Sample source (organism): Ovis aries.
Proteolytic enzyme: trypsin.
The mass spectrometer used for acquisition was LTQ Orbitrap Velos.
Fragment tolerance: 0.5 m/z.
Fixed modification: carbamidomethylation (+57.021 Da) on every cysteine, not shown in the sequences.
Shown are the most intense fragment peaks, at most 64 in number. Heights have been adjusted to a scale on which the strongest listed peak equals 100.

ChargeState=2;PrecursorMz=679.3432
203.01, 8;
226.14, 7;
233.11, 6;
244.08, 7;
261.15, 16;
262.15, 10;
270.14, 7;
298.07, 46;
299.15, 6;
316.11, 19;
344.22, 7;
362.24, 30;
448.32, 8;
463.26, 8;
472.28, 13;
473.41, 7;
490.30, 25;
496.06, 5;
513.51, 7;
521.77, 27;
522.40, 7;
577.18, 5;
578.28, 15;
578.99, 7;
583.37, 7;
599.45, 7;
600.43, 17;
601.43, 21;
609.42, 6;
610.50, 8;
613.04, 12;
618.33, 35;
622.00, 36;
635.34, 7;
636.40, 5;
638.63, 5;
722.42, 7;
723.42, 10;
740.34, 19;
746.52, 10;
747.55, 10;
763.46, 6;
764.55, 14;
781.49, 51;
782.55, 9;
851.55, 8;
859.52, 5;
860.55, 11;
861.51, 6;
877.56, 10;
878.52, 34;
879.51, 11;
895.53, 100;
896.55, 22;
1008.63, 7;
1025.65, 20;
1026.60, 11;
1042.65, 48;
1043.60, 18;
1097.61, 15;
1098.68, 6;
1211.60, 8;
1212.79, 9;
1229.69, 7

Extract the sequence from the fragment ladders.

The precursor is at m/z 679.3432, its charge is 2+, and its neutral mass is 1356.672 Da.

y-ion series, C-terminus onward, starting at 19.018 (water plus a proton):
y2 261.15: +242.13 = perhaps E + L/I, or K/Q + N (order unknown)
y3 362.24: +101.09 = T
y4 490.30: +128.06 = K/Q
y5 618.33: +128.03 = K/Q
y6 781.49: +163.16 = Y
y7 895.53: +114.04 = N
y8 1042.65: +147.12 = F
From the final y ion to the whole peptide (MH+): 315.03 = perhaps E + W (order unknown)

b series | from N-terminus | start H+ (1.007):
b2 203.01: +202.00 = perhaps A + M, or D + S, or T + T (order unknown)
b3 316.11: +113.10 = L/I
b4 463.26: +147.15 = F
b5 577.18: +113.92 = N
b6 740.34: +163.16 = Y
b ion 1097.61: +357.27 = a gap, not read here
b ion 1211.60: +113.99 = N
From the last b ion to the whole peptide (MH+, less water): 128.07 = K/Q

Partial sequence: {202.00}LFNY(K/Q)(K/Q)TN(K/Q). Leu and Ile weigh the same, so both are written L.

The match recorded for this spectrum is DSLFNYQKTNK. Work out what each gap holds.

DS weighs 202.059, for the gap of 202.00.
The peptide's calculated mass is 1356.667 Da.

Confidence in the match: near certain
Peaks accounted for:
y(2)	261.15
y(3)	362.24
y(4)	490.30
y(5)	618.33
y(6)	781.49
y(7)	895.53
y(7)²⁺	448.32
y(8)	1042.65
y(8)²⁺	521.77
y(9)²⁺	578.28
y(10)²⁺	622.00
b(2)	203.01
b(3)	316.11
b(4)	463.26
b(5)	577.18
b(6)	740.34
b(9)	1097.61
b(10)	1211.60
y(2)-NH3	244.08
y(3)-H2O	344.22
y(4)-H2O	472.28
y(5)-H2O	600.43
y(5)-NH3	601.43
y(6)-H2O	763.46
y(7)-H2O	877.56
y(10)-H2O²⁺	613.04
b(3)-H2O	298.07
b(6)-H2O	722.42
b(6)-NH3	723.42
y(6) iso1	782.55
y(7) iso1	896.55
y(8) iso1	1043.60
b(9) iso1	1098.68